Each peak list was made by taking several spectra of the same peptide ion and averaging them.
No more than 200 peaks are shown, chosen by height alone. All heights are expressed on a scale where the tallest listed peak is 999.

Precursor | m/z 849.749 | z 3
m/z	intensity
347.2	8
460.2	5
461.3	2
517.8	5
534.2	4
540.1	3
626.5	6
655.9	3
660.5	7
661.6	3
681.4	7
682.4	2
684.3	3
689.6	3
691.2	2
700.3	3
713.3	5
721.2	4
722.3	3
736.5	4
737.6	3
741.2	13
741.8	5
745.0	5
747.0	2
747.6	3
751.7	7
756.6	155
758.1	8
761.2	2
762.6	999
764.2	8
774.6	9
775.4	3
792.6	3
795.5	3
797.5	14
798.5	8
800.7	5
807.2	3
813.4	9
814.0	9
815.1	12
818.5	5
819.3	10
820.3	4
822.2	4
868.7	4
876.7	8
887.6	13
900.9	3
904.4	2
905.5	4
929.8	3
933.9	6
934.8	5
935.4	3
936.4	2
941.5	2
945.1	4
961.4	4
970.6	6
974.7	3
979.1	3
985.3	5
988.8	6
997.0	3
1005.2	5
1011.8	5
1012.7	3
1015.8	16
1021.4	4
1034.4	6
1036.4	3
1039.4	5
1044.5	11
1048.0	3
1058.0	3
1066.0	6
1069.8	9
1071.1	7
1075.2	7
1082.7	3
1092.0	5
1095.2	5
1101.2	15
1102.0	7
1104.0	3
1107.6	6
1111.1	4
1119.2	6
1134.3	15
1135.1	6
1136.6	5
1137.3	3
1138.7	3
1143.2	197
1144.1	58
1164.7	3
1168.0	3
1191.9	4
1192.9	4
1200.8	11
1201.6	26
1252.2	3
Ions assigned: y20++ (1143.2), y20+++ (762.6), y7-H2O or y20-H2O+++ (756.6)
Candidate: YVPGTYDKPESFEM[Oxidation]LNSIIAEK
Reliability: 90%
Intensity explained: 68%
Backbone bonds with an ion: 1 of 21
Source protein: Glucose-6-phosphate 1-dehydrogenase gcd1 (gcd1, O59812)
Residues: 80-101
Species: Schizosaccharomyces pombe
Order not shown by the fragments: Y1-V2, P3-K22

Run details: The specimen is from Schizosaccharomyces pombe. MS/MS fragmentation: CID. Fragment masses are of low resolution, good to about 0.5 m/z.